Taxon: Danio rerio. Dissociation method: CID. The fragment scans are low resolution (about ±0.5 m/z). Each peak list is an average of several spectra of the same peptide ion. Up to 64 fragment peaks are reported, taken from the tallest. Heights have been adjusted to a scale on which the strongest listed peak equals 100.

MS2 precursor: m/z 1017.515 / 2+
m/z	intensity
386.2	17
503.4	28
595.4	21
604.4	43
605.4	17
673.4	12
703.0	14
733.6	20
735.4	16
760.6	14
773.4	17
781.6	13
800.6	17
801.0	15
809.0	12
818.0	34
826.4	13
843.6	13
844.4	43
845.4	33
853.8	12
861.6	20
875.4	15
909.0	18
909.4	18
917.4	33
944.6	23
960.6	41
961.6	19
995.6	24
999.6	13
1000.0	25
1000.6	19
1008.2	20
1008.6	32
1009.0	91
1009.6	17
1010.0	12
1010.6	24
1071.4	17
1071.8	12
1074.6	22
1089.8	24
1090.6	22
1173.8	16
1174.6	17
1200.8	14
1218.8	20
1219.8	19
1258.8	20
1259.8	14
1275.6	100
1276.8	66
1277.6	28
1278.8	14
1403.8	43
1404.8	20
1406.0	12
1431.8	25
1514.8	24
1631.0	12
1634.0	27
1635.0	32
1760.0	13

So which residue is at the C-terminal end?
K (lysine).

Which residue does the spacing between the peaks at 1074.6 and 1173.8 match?
gap=99.2; residue=valine (V); residue mass=99.1

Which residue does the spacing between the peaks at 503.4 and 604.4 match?
The observed gap, 101.0, agrees with the residue mass of threonine (T), 101.0.

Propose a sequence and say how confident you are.
* TVTVTEKGEEVQETVQEK (secure, 99%)

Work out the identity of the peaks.
386.2: y3-H2O+, 503.4: y4+, 604.4: y5+, 605.4: y5+ M+1, 733.6: y6+, 843.6: y7-H2O+, 861.6: y7+, 917.4: y16++, 944.6: b17++, 960.6: y8+, 961.6: y8+ M+1, 1009.0: precursor-H2O++, 1074.6: b10+, 1173.8: b11+, 1218.8: y10+, 1219.8: y10+ M+1, 1275.6: y11+, 1403.8: y12+, 1404.8: y12+ M+1, 1514.8: b14-NH3+ or y13-H2O+, 1631.0: b15+, 1634.0: y14+, 1635.0: y14+ M+1